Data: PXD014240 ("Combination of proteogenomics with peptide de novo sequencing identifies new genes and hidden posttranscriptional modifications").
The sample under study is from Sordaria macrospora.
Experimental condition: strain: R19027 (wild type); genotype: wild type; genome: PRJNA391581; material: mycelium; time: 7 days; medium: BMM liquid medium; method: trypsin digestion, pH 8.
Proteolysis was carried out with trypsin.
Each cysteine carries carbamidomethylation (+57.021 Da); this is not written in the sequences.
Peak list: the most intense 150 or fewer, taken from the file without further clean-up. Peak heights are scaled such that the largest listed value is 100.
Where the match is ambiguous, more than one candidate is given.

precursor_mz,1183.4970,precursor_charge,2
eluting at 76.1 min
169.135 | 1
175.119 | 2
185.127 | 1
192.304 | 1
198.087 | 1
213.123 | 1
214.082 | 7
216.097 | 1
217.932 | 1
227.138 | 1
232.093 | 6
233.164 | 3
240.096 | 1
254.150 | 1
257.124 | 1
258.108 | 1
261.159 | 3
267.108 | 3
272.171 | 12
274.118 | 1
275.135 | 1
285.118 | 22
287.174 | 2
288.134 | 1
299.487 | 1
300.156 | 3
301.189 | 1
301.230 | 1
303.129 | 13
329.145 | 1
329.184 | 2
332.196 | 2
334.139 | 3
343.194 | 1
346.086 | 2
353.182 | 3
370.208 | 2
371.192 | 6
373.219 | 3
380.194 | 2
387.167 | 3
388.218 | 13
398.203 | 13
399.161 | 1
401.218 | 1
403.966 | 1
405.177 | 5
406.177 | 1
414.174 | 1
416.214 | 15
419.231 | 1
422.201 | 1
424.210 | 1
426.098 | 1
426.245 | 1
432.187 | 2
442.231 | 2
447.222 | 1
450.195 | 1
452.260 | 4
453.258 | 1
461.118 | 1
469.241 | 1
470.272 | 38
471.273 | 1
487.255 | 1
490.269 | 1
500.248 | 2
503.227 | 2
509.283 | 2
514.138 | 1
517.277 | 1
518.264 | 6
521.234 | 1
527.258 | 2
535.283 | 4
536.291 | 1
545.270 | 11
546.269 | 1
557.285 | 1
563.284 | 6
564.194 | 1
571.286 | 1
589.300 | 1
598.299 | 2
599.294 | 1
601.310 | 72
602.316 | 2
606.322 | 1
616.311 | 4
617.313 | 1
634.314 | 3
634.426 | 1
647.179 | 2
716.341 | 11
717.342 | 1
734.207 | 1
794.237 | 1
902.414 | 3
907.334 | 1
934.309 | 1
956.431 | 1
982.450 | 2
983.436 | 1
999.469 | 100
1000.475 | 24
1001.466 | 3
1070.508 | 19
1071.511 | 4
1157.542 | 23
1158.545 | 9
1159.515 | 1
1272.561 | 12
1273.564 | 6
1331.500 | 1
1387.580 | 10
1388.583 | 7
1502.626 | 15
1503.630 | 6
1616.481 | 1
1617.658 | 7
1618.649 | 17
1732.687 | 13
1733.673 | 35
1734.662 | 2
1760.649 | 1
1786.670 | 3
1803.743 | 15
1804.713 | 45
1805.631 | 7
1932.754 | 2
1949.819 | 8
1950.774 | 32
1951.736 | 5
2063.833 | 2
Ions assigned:
ion	m/z
y1 +R	175.12
y2 +P	272.17
y3 +T	373.22
y4 +P	470.27
y5 +M	601.31
y6 +D	716.34
y7 +W	902.41
y8 +P	999.47
y9 +A	1070.51
y10 +S	1157.54
y11 +D	1272.56
y12 +D	1387.58
y13 +D	1502.63
y14 +D	1617.66
y15 +D	1732.69
y16 +A	1803.74
y17 +F	1950.77
y18 +L	2063.83
b3 +SGS	232.09
b4 +A	303.13
b5 +L	416.21
b6 +F	563.28
b7 +A	634.31
y4-18	452.26
y8-17	982.45
y16-17	1786.67
y17-18	1932.75
b3-18	214.08
b4-18	285.12
b5-18	398.20
b6-18	545.27
b7-18	616.31
a4	275.14
a5	388.22
a6	535.28
a7	606.32
int. AL	185.13
int. GSA-18	198.09
int. GSA	216.10
int. LF-28	233.16
int. LF	261.16
int. GSAL	329.18
int. ALF	332.20
int. FAD	334.14
int. DDD	346.09
int. SALF	419.23
int. LFAD	447.22
int. DDDD	461.12
y4+i	471.27
a6+i	536.29
b6-18+i	546.27
y5+i	602.32
b7-18+i	617.31
y6+i	717.34
y8+i	1000.48
y9+i	1071.51
y10+i	1158.55
y11+i	1273.56
y12+i	1388.58
y13+i	1503.63
Sequence: SGSALFADDDDDSAPWDMPTPR
Probability: 99%
Other possibilities: none in contention
Molecular formula: C100H144N26O39S; Calculated monoisotopic mass: 2364.9805 Da; Precursor error: -0.4 ppm; Bond coverage: 19 of 21; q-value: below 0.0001